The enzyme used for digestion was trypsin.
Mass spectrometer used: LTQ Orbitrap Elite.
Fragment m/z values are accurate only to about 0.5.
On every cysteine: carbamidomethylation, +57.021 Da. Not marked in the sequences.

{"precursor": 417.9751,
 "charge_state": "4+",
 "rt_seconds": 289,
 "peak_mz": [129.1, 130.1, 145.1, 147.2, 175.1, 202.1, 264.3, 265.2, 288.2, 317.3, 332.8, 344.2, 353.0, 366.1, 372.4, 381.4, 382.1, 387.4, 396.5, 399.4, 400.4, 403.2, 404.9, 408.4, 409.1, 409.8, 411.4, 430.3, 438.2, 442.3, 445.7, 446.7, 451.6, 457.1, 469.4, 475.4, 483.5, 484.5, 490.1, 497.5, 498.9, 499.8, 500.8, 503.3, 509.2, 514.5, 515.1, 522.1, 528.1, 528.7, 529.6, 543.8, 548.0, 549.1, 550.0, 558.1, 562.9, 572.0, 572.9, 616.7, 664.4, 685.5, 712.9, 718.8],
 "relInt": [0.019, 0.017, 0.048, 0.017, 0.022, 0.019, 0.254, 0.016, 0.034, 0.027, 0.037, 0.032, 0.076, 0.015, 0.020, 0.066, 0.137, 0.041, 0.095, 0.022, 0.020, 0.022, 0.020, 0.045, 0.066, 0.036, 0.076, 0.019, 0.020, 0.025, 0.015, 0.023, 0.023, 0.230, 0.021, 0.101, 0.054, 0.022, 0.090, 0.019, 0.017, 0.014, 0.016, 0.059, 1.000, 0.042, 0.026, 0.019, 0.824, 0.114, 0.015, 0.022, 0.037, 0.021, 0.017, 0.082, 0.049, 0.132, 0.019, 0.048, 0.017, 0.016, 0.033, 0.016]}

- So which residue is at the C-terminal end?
  Lysine (K)

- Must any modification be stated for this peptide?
  No, there is none to report.

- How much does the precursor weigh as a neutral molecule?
  By the relation M = (m/z − 1.00728) × 4, M is 1667.871 Da.

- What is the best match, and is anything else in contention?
  1. SGGVHHESTIHPLAVK 99%

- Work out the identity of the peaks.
  317.3 → y3
264.3 → y5++
483.5 → y9++
548.0 → y10++
457.1 → y12+++
490.1 → y13+++
509.2 → y14+++
528.1 → y15+++
145.1 → b2
396.5 → b8++
446.7 → b9++
572.0 → b11++
475.4 → b14+++

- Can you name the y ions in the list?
  y3, y5, y9, y10, y12, y13, y14 and y15.